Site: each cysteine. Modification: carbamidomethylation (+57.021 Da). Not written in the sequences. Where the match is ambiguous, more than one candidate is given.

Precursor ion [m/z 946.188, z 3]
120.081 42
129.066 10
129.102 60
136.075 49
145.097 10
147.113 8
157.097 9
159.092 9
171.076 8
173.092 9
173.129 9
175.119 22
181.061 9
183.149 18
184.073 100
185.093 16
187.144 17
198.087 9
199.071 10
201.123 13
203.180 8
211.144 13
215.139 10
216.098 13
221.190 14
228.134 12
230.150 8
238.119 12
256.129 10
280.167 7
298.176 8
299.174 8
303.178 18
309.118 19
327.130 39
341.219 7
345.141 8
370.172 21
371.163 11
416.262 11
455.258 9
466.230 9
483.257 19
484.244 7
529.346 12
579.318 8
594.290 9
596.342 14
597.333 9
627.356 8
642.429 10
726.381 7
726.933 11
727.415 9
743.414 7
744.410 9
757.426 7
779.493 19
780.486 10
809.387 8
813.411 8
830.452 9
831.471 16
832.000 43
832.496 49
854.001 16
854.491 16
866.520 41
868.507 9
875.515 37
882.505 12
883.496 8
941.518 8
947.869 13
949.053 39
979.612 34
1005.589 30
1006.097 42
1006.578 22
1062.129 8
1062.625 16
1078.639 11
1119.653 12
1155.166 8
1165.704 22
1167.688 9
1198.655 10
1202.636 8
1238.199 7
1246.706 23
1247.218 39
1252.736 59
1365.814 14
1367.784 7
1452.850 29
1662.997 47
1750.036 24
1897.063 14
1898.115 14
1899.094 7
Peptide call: ESQPSANLLFSPISISSVLSHLLLGAR (99%)
Mods: none
Monoisotopic mass: 2835.5494 Da
Explained intensity: 54%
Cleavages seen: 18 of 26
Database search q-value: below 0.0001
Observed mass: 2835.542 Da
Fragment assignments: 1252.74 -> y12; 832.50 -> y16(2+) M+1; 1663.00 -> y16; 832.00 -> y16(2+); 120.08 -> F immonium; 1006.10 -> y19(2+) M+1; 866.52 -> y8; 949.05 -> y18(2+); 1247.22 -> y24(2+) M+1; 327.13 -> b3-H2O; 875.52 -> y17(2+); 979.61 -> y9; 1005.59 -> y19(2+); 1452.85 -> y14; 1750.04 -> y17; 1246.71 -> y24(2+); 1165.70 -> y11; 175.12 -> y1; 370.17 -> int PSAN; 483.26 -> int PSANL; 779.49 -> y7; 303.18 -> y3; 1062.63 -> y20(2+) M+1; 596.34 -> int PSANLL; 1365.81 -> y13; 1897.06 -> y18; 529.35 -> y5; 238.12 -> int PSA-H2O; 726.93 -> y14(2+); 416.26 -> y4; 256.13 -> int PSA; 642.43 -> y6; 199.07 -> b2-H2O; 809.39 -> b8-H2O; 1062.13 -> y20(2+); 299.17 -> int ANL; 1202.64 -> b23-NH3(2+); 345.14 -> b3; 298.18 -> int SPI; 280.17 -> int SPI-H2O; 1238.20 -> y24-NH3(2+); 341.22 -> int NLL

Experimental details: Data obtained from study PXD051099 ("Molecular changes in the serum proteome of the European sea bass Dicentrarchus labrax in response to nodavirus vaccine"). Sample: Dicentrarchus labrax. Sample details: material: blood serum. The sample was digested using trypsin. Analysis was carried out on Orbitrap Exploris 480.